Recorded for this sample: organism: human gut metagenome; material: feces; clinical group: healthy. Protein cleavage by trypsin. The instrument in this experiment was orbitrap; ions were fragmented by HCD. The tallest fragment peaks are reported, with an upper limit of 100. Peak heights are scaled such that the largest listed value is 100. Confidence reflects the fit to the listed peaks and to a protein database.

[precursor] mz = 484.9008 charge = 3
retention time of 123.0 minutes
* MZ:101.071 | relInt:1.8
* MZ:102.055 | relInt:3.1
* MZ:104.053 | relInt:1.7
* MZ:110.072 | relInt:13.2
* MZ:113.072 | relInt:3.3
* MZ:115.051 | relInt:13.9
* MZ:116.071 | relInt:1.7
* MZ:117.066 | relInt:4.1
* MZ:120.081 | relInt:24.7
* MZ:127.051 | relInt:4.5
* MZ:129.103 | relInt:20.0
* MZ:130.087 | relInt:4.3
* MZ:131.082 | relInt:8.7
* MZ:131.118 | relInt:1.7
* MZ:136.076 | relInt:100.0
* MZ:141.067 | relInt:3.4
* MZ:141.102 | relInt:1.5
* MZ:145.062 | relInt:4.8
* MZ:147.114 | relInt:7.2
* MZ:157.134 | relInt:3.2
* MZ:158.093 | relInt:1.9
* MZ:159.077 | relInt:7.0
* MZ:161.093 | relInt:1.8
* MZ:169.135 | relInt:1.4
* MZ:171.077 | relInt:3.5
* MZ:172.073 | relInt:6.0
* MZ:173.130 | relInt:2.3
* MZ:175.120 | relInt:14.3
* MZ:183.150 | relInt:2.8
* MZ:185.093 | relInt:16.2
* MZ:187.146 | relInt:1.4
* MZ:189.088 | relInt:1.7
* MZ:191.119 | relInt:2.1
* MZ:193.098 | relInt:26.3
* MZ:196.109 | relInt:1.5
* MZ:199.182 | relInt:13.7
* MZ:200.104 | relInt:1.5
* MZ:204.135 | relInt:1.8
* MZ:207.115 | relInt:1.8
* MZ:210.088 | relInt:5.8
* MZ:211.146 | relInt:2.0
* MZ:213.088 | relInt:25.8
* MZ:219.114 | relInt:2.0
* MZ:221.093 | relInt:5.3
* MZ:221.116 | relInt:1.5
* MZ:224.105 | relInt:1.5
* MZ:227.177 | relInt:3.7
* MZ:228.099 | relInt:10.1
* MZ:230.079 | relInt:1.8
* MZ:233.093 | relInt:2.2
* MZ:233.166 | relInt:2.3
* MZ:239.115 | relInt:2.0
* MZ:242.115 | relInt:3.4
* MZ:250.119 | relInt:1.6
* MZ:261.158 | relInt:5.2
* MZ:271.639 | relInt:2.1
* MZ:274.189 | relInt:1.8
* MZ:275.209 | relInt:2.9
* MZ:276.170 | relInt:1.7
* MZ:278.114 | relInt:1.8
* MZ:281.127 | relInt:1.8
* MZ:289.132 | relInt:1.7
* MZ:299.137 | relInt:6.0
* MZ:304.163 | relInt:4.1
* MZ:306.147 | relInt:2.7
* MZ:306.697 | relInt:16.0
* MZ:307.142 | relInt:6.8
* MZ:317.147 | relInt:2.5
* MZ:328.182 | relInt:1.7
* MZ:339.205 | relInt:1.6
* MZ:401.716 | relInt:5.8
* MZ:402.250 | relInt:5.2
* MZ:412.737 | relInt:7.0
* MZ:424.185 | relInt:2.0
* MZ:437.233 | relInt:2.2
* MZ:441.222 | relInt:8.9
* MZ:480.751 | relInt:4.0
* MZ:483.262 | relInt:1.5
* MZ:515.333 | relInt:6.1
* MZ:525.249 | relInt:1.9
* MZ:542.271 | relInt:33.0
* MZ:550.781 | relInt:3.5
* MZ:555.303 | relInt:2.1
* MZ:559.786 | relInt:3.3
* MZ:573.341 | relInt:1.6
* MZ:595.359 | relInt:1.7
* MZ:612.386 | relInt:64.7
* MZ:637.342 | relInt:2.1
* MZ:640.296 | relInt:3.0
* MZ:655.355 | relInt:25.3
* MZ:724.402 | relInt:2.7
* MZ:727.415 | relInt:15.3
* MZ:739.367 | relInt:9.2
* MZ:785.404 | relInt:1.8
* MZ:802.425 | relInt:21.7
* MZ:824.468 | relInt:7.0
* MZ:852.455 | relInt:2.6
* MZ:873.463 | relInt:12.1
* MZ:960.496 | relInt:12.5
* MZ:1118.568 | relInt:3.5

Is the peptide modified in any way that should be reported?
No, none to report.

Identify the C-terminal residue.
Arginine, written R.

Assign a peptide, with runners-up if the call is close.
GGGYGTSAFITHER [99%]

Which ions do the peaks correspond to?
imm Y: 136.08
y4: 542.27
internal GY-CO: 193.10
y5: 655.36
imm F: 120.08
y6: 802.43
y1: 175.12
b2: 115.05
imm H: 110.07
y8: 960.50
y7: 873.46
y3: 441.22
internal GT-CO: 131.08
internal GT: 159.08
b3: 172.07
y6²⁺: 401.72
internal GY: 221.09
y2: 304.16
y8²⁺: 480.75
y10-H2O²⁺: 550.78
internal TS-H2O: 171.08
y10: 1118.57
internal GT-H2O: 141.07
y10²⁺: 559.79
imm E: 102.06
internal SAF: 306.15
internal GTSA: 317.15
y7²⁺: 437.23
y4²⁺: 271.64
y5-H2O: 637.34
internal AF-CO: 191.12
internal AF: 219.11
internal TH: 239.12
y4-NH3: 525.25
y1-NH3: 158.09
internal TS-CO: 161.09
internal GGY: 278.11
y6-NH3: 785.40
internal TS: 189.09
y5²⁺: 328.18
y3²⁺: 221.12